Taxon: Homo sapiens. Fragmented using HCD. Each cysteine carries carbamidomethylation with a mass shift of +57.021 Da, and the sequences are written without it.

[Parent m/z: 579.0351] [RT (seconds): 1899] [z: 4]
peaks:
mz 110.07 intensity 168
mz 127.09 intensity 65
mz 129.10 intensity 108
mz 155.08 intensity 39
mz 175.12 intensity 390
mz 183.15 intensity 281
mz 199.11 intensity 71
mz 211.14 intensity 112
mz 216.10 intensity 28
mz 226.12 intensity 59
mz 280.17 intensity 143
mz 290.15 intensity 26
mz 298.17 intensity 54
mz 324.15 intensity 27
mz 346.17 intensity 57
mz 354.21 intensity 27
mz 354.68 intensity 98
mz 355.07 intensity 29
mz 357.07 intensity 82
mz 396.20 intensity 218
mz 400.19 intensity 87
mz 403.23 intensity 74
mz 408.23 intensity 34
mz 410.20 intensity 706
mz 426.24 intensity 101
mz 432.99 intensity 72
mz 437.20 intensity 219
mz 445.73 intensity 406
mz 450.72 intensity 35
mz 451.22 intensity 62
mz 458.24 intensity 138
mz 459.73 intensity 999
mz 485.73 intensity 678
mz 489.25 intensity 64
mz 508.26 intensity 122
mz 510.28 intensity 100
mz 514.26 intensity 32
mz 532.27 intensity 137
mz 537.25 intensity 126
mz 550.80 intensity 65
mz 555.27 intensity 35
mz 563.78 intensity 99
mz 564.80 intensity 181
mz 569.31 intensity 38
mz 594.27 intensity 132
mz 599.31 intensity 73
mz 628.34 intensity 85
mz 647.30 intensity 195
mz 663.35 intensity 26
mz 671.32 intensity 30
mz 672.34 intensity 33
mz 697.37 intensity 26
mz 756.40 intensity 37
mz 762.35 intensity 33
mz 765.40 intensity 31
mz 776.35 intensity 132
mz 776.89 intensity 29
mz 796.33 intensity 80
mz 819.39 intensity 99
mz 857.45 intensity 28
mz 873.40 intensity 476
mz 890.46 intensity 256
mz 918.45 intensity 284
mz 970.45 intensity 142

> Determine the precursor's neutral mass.
2312.111 Da, obtained as 4 × (m/z − 1.00728).

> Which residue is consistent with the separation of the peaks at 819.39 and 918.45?
The two peaks differ by 99.06; this matches valine (V), residue mass 99.07.

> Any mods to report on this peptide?
None to report.

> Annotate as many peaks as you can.
b9 2+ = 459.73 | b8 2+ = 410.20 | y8 2+ = 485.73 | y7 = 873.40 | y1 = 175.12 | b9 = 918.45 | int PL-CO = 183.15 | a9 = 890.46 | y7 2+ = 437.20 | y5 = 647.30 | b11 2+ = 564.80 | imm. H = 110.07 | int PLS-H2O = 280.17 | y8 = 970.45 | y4 = 532.27 | b6 = 594.27 | b5 = 537.25 | b10 2+ = 508.26 | int PL = 211.14 | b8 = 819.39 | b4 = 400.19 | y3 = 403.23 | b12-H2O 2+ = 599.31 | int GP-CO = 127.09 | b9-NH3 2+ = 451.22 | int PQ = 226.12 | b7 2+ = 346.17 | int PLS = 298.17 | int GP = 155.08 | b9-H2O 2+ = 450.72 | b13 2+ = 672.34 | y4-H2O = 514.26 | int SQ = 216.10 | y5 2+ = 324.15 | b13-H2O 2+ = 663.35 | y2 = 290.15

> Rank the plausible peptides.
1. RGGEHGPQVPLSQPPEDELDR, very high, 99%

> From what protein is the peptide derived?
Thyroid receptor-interacting protein 6 (TRIP6, Q15654), residues 238 to 258.

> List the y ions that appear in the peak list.
y1, y2, y3, y4, y5, y7 and y8.

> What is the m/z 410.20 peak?
That peak, m/z 410.20, is b8 2+: the first 8 residues (RGGEHGPQ), charge 2+.

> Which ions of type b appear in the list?
b4, b5, b6, b7, b8, b9, b10, b11 and b13.